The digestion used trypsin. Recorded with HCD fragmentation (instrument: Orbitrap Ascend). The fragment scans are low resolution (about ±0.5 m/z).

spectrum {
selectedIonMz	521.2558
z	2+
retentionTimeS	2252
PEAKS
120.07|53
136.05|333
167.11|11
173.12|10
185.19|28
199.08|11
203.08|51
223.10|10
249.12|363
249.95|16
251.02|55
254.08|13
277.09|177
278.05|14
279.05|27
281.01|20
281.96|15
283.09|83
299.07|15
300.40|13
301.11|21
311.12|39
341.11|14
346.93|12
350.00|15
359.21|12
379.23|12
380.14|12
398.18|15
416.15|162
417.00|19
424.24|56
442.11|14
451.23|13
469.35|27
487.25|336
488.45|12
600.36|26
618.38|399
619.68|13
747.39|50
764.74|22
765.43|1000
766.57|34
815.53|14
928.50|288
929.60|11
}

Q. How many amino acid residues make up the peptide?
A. The peptide has 9 residues.

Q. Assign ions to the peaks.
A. 120.07 is imm(F), 136.05 is imm(Y), 185.19 is y1, 249.12 is a2, 277.09 is b2, 416.15 is y4, 417.00 is y4 iso1, 424.24 is b3, 469.35 is y5-H2O, 487.25 is y5, 488.45 is y5 iso1, 600.36 is y6-H2O, 618.38 is y6, 747.39 is y7-H2O, 765.43 is y7, 766.57 is y7 iso1, 928.50 is y8, 929.60 is y8 iso1

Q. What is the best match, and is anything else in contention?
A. IYFMAGSSR(+10)
Estimated probability: 99%
Close rivals: none found

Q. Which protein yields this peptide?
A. Endoplasmin (HSP90B1, P14625), residues 538 to 546.